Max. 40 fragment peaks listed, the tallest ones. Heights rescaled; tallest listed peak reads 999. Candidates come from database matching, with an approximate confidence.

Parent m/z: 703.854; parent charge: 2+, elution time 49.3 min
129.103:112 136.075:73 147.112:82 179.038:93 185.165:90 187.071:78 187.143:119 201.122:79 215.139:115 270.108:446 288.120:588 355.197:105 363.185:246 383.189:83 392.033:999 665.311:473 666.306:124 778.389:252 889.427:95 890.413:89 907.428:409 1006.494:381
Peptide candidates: {"ADTLVELGSGTSEK": "confident"}
Theoretical neutral mass: 1405.6937 Da; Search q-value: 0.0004; Measured neutral mass: 1405.693 Da; Order taken from the database: A1-D2, G8-T11, S12-E13
Annotated peaks:
129.103 112 y1-18
136.075 73 none
147.112 82 y1
179.038 93 none
185.165 90 none
187.071 78 b2
187.143 119 internal TL-28
201.122 79 none
215.139 115 internal TL
270.108 446 b3-18
288.120 588 b3
355.197 105 none
363.185 246 y3
383.189 83 b4-18
392.033 999 none
665.311 473 y7
666.306 124 none
778.389 252 y8
889.427 95 y9-18
890.413 89 y9-17
907.428 409 y9
1006.494 381 y10

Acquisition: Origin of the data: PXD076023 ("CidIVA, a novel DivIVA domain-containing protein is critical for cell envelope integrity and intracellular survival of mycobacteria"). Conditions of this sample: organism: Mycobacterium smegmatis; material: cell lysate immunoprecipitate; treatment: anti-FLAG pull-down; time: 12 h growth. Digestion of the proteins employed trypsin. MS instrument: orbitrap | fragmentation: HCD.